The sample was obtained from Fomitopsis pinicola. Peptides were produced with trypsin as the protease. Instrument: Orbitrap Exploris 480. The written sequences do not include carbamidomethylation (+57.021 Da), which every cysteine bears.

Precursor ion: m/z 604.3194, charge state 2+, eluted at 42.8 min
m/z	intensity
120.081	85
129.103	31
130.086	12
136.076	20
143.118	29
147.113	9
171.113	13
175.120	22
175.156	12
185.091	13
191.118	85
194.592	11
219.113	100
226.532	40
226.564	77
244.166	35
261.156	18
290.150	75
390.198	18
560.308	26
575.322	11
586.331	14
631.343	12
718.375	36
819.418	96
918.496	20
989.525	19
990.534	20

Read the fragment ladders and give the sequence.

The precursor is at m/z 604.3194, its charge is 2+, and its neutral mass is 1206.624 Da.

Reading the y ions from the C-terminus, with water plus a proton (19.018) as the start:
y1 147.113: +128.095 = K
y? 261.156: +114.043 = a mass that would fit N, or G + G
y? 390.198: +129.042 = E
y? 560.308: +170.110 = a gap that may be A + V, or G + L/I (this step gives no order)
y? 631.343: +71.035 = A
y? 718.375: +87.032 = S
y? 819.418: +101.043 = T
y? 918.496: +99.078 = V
y? 989.525: +71.029 = A
Final y -> MH+: 218.11 = a gap that may be A + F (this step gives no order)

The b series is read from the N-terminus and starts from a proton (1.007):
b2 219.113: +218.106 = a gap that may be A + F (this step gives no order)
b3 290.150: +71.037 = A

Reading, N- to C-terminus: <gap 218.106>AVTSA<gap 170.110>E<gap 114.043>K (unresolved stretches are given as masses).

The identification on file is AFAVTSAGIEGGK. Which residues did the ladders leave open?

The gap of 218.106 is AF, calculated 218.106.
The gap of 170.110 is GI, calculated 170.106.
The gap of 114.043 is GG, calculated 114.043.
Calculated mass 1206.624 Da; observed 1206.624 Da.

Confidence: secure, 99%
Fragment matches: 120.081 F immonium, 129.103 y1-H2O, 130.086 y1-NH3, 143.118 AV-CO internal, 147.113 y1, 171.113 AV internal, 191.118 a2, 219.113 b2, 261.156 y3, 290.150 b3, 390.198 y4, 560.308 y6, 631.343 y7, 718.375 y8, 819.418 y9, 918.496 y10, 989.525 y11, 990.534 y11 iso1